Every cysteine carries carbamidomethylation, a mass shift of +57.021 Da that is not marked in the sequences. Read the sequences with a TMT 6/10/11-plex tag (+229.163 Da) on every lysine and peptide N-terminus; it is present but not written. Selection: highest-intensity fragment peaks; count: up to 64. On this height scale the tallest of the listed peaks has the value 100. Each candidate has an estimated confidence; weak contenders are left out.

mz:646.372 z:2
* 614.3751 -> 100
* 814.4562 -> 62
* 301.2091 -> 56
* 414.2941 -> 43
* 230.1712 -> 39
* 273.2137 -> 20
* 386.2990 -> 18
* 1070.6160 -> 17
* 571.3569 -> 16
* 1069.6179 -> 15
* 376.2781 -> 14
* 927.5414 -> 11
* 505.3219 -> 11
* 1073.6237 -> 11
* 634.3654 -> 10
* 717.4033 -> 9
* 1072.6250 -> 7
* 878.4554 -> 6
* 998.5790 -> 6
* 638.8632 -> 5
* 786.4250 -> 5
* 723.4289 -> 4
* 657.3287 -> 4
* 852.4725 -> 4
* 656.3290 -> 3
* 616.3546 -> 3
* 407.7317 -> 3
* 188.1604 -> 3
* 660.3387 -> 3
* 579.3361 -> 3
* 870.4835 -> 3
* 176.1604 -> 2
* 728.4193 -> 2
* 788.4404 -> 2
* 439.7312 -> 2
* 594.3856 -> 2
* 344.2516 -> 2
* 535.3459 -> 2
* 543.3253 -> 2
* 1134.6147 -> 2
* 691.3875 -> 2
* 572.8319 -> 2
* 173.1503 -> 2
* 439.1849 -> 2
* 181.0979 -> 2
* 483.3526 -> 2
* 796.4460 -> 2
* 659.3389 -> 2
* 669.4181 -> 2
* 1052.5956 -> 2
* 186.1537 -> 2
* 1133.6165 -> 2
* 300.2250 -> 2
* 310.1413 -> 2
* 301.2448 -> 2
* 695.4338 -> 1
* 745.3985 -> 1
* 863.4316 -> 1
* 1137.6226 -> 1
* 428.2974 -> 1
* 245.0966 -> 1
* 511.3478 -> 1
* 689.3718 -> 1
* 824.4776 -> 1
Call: ALPM[Oxidation]EEK
P(correct): 99%
Modified residues: oxidation on M4
Elemental formula: C51[13C]8H100N10[15N]2O17S
Calculated mass: 1290.7259 Da
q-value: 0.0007
Protein: Co-chaperonin GroES (groES, B8FNT6)
Position in protein: 14-20
Order taken from the database: none
Identified fragments: {"376.28": "y1", "505.32": "y2", "634.37": "y3", "878.46": "y5", "439.73": "y5++", "301.21": "b1", "414.29": "b2", "511.35": "b3", "616.35": "y3-H2O", "717.40": "y4-CH4SO", "814.46": "y5-CH4SO", "407.73": "y5-CH4SO++", "927.54": "y6-CH4SO", "594.39": "b4-CH4SO", "723.43": "b5-CH4SO", "852.47": "b6-CH4SO", "273.21": "a1", "386.30": "a2", "483.35": "a3", "614.38": "parent-CH4SO++", "230.17": "intact tag"}

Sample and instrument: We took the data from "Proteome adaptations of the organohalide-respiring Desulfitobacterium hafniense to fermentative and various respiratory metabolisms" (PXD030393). The sample originates from Desulfitobacterium hafniense DCB-2. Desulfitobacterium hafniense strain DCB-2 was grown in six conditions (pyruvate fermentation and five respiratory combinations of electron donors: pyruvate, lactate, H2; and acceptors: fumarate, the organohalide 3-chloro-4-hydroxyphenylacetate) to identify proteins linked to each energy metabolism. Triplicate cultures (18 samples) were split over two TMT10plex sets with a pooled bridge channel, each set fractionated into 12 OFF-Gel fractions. Proteolysis was carried out with trypsin. Instrument and fragmentation method: Orbitrap Fusion Lumos, HCD.